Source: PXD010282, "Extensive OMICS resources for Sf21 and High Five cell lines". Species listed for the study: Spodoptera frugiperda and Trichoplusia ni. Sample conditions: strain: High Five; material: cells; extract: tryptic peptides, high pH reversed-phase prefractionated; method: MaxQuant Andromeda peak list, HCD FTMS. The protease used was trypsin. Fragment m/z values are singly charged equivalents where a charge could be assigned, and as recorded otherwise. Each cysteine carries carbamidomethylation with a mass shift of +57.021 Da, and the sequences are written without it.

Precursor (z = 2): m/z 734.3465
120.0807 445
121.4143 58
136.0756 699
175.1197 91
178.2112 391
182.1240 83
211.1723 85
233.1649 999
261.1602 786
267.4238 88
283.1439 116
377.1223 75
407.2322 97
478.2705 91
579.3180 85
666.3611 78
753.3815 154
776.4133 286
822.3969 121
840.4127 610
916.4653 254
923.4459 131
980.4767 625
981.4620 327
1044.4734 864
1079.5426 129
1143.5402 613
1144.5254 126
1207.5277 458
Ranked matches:
- LFYGM[Oxidation]SSSTAM[Oxidation]LK (secure)
Modifications: oxidation on M5 and oxidation on M11 | Monoisotopic mass: 1466.6785 Da | Precursor error: -0.1 ppm | Cleavages seen: 7 of 12 | Protein's organism: Trichoplusia ni | Residues whose order the peaks leave open: L1-F2, G4-M5, M11-K13
Marked peaks:
120.0807 445 immonium F
121.4143 58 unknown
136.0756 699 immonium Y
175.1197 91 unknown
178.2112 391 unknown
182.1240 83 unknown
211.1723 85 unknown
233.1649 999 a2
261.1602 786 b2
267.4238 88 unknown
283.1439 116 unknown
377.1223 75 unknown
407.2322 97 y3
478.2705 91 y4
579.3180 85 y5
666.3611 78 unknown
753.3815 154 y7
776.4133 286 y8-CH4SO
822.3969 121 y8-H2O
840.4127 610 y8
916.4653 254 unknown
923.4459 131 y9-CH4SO
980.4767 625 y10-CH4SO
981.4620 327 unknown
1044.4734 864 y10
1079.5426 129 unknown
1143.5402 613 y11-CH4SO
1144.5254 126 unknown
1207.5277 458 y11